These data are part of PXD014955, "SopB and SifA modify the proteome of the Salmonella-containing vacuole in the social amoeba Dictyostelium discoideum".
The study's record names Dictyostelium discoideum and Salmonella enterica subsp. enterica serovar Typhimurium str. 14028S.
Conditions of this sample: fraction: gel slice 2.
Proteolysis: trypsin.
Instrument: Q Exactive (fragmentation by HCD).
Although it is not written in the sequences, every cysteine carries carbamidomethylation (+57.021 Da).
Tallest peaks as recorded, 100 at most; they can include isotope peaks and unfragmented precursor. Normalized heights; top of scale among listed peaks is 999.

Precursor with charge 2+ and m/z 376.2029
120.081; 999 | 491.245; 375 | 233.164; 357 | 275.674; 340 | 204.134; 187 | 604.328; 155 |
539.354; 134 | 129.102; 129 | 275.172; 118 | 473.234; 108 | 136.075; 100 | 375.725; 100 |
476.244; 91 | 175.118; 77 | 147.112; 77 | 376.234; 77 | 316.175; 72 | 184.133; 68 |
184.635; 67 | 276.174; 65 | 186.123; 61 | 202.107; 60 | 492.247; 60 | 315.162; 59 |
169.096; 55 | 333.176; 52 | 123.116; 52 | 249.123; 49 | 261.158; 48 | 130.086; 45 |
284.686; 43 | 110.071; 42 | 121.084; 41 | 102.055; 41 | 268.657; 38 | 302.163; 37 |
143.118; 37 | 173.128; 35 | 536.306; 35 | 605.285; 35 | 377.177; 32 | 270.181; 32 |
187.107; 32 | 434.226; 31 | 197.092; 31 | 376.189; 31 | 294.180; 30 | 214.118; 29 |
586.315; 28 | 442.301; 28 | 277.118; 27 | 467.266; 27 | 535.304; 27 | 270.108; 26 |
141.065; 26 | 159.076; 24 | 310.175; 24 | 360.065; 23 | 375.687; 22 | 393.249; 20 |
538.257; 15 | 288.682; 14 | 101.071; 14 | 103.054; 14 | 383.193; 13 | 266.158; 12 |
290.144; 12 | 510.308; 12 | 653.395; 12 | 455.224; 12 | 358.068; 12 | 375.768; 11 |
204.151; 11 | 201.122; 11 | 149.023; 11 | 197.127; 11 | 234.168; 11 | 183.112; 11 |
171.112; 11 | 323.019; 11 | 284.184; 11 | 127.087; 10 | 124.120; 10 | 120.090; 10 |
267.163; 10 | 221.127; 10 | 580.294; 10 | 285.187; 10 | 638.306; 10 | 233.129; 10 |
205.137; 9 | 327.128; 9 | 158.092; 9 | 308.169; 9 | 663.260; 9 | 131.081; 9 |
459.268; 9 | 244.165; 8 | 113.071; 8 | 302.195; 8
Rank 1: FLGTEGK
Chance of being right: 99%
Theoretical neutral mass: 750.3912 Da
Explained intensity: 54%
Backbone bonds with an ion: 6 of 6
Species: Dictyostelium discoideum
Observed mass: 750.391 Da
Order taken from the database: none
Explained peaks: y1 147.112, y2 204.134, y3 333.176, y4 434.226, y5 491.245, y6 604.328, b2 261.158, b6 605.285, y1-H2O 129.102, y1-NH3 130.086, y2-H2O 186.123, y2-NH3 187.107, y3-H2O 315.162, y5-H2O 473.234, y6-H2O 586.315, a2 233.164, int(GT-CO) 131.081, int(GT-H2O) 141.065, int(LG-CO) 143.118, int(GT) 159.076, int(LG) 171.112, E immonium 102.055, F immonium 120.081, F immonium M+1 121.084, y2 M+1 205.137, a2 M+1 234.168, y5 M+1 492.247